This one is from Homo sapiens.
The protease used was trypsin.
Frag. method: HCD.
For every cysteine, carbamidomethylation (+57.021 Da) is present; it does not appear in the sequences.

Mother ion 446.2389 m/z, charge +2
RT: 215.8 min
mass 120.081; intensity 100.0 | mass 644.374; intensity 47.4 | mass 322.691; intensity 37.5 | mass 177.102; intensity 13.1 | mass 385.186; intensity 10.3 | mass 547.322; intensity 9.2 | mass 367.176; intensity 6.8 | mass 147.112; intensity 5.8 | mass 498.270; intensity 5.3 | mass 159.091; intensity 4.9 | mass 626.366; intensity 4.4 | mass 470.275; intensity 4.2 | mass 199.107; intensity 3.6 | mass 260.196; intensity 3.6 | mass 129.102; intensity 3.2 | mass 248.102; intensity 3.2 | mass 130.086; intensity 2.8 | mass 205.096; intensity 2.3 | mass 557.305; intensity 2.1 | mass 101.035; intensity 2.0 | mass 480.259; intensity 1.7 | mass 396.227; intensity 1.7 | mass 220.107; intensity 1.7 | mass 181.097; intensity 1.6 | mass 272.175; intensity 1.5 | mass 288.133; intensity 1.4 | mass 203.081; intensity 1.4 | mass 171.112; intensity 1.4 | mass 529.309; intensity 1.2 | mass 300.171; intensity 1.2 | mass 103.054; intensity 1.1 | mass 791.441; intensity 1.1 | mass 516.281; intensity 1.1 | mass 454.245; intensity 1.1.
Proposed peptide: [Carbamyl]-GFPTWLK
Probability correct: 0.99
Modified residues: carbamylation on the N-terminus
Error: -2.0 ppm
Cleavages seen: 5 of 6
Protein: Ezrin (EZR, P15311)
Residues: 54-60
Protein's organism: Homo sapiens
What each peak is:
m/z 147.112: y1
m/z 260.196: y2
m/z 547.322: y4
m/z 644.374: y5
m/z 322.691: y5(2+)
m/z 791.441: y6
m/z 396.227: y6(2+)
m/z 101.035: b1
m/z 248.102: b2
m/z 129.102: y1-H2O
m/z 130.086: y1-NH3
m/z 529.309: y4-H2O
m/z 626.366: y5-H2O
m/z 220.107: a2
m/z 171.112: int(PT-CO)
m/z 181.097: int(PT-H2O)
m/z 199.107: int(PT)
m/z 272.175: int(WL-CO)
m/z 288.133: int(TW)
m/z 300.171: int(WL)
m/z 367.176: int(PTW-H2O)
m/z 385.186: int(PTW)
m/z 498.270: int(PTWL)
m/z 120.081: immonium F
m/z 159.091: immonium W